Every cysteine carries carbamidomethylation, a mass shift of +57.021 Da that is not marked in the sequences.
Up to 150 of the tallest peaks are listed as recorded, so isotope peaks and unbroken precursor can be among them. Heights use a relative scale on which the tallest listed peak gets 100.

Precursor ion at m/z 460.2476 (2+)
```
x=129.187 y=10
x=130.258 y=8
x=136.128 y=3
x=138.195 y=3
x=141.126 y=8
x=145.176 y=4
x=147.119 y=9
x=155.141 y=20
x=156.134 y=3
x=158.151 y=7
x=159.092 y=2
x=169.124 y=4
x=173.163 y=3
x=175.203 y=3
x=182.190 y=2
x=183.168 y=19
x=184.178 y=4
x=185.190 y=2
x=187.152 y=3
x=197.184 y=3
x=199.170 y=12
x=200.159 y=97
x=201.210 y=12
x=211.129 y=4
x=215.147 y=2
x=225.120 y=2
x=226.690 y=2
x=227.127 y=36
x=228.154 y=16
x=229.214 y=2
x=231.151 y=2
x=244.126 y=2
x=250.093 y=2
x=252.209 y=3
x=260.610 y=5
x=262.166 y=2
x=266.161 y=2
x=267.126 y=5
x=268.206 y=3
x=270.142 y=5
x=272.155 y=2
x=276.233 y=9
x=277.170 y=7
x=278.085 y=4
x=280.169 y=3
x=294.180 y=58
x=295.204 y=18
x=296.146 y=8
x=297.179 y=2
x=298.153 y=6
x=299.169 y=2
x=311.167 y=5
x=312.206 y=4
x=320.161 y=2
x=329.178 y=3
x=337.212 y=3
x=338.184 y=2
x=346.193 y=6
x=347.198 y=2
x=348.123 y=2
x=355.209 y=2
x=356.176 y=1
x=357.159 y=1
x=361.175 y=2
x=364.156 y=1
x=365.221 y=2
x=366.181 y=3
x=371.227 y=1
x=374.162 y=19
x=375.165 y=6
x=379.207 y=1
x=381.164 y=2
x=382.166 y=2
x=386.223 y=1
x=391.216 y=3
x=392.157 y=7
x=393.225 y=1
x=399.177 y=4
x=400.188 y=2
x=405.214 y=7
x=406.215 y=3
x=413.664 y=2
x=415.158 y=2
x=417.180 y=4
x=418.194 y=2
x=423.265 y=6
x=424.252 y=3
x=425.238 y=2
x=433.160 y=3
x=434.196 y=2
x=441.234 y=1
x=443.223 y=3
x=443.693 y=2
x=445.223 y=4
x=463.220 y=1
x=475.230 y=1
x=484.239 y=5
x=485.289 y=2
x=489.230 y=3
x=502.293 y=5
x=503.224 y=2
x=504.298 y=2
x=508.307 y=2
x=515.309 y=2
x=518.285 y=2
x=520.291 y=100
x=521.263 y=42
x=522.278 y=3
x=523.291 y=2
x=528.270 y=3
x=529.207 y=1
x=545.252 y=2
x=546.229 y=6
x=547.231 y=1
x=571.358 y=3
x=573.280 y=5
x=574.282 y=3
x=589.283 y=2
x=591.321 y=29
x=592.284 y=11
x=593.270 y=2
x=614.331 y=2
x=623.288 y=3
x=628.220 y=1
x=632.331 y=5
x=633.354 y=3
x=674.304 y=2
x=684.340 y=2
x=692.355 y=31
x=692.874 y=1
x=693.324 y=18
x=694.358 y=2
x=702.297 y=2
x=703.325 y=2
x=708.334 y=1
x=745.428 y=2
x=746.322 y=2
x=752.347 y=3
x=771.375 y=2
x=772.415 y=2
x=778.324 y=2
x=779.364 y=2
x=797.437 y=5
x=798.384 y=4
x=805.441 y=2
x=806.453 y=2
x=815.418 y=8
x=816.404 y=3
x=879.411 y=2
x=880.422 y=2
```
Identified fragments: 520.29 [y4] | 294.18 [y2] | 692.36 [y6] | 591.32 [y5] | 405.21 [y3-H2O] | 573.28 [y5-H2O] | 311.17 [b3-H2O] | 270.14 [int TAP] | 406.22 [y3-H2O iso1] | 329.18 [b3] | 574.28 [y5-H2O iso1] | 805.44 [y7] | 806.45 [y7 iso1]
ID: NLTAPEFK - 99%
Mods: none; Explained intensity: 27%; Bond coverage: 5 of 7; Source protein: 4-hydroxy-tetrahydrodipicolinate synthase (dapA, Q118P2); Residues: 178-185; Measured neutral mass: 918.481 Da; Order not fixed by the main ion series: P5-E6, F7-K8

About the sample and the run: Material from Trichodesmium erythraeum IMS101 was analysed. Recorded for this sample: strain: IMS101. For digestion, trypsin was used. The mass spectrometer used for acquisition was Orbitrap Fusion.